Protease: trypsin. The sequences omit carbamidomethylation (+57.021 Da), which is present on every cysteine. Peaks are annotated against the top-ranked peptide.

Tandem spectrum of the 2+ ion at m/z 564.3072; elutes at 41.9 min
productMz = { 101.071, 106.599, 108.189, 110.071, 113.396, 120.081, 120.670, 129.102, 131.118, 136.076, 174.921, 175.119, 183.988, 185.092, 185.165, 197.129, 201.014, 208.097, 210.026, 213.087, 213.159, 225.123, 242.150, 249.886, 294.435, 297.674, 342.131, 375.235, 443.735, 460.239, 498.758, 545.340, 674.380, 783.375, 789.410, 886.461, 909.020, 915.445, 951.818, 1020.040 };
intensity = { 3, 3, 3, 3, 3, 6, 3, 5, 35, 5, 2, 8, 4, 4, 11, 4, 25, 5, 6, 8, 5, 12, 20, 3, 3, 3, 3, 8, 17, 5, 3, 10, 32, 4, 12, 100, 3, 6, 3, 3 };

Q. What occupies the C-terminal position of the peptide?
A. It is arginine (R).

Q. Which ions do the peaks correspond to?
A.
y1 175.12
y3 375.24
y5 545.34
y6 674.38
y7 789.41
y8 886.46
y8++ 443.74
b2 242.15
y9-H2O++ 498.76
b2-NH3 225.12
int(PD-CO) 185.09
int(PD) 213.09
int(PDE) 342.13
imm(Q) 101.07

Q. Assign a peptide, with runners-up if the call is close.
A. LQPDEGISLR [secure, 99%]